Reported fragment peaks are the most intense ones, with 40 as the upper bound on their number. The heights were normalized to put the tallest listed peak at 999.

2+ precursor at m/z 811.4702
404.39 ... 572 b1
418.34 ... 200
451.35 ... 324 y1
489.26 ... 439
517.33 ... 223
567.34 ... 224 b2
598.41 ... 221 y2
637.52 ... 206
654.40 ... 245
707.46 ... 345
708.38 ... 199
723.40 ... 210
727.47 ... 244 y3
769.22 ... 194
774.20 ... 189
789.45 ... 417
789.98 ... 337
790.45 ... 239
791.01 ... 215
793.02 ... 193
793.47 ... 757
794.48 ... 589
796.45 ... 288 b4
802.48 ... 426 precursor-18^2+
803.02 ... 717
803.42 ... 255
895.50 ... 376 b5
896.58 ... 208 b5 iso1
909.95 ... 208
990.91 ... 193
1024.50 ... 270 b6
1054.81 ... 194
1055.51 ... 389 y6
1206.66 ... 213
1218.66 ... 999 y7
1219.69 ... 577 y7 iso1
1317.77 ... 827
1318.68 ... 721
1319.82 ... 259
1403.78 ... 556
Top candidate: (itraq8)-VYTQVEFK(itraq8)
Est. probability: 0.98
Not ruled out: none found
Mods: an iTRAQ 8-plex tag on the N-terminus and an iTRAQ 8-plex tag on K8 | Molecular formula: C62[13C]14H120N16[15N]2O20 | Calculated mass: 1620.9337 Da | Precursor error: -4.8 ppm | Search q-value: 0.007 | Measured neutral mass: 1620.926 Da

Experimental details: The sample derives from Rattus norvegicus. The sample: strain: Sprague Dawley; material: primary neonatal cardiomyocytes; treatment: anti-Flag immunoprecipitation; medium: DMEM/F12 with 10% fetal bovine serum; mixed conditions: 3 Flag-MEF2A transfected and 3 non-transfected control IPs. Proteins were proteolysed with trypsin. The spectra come from Orbitrap Fusion, and fragmentation was by CID. MS2 resolution: low (0.5 m/z tolerance).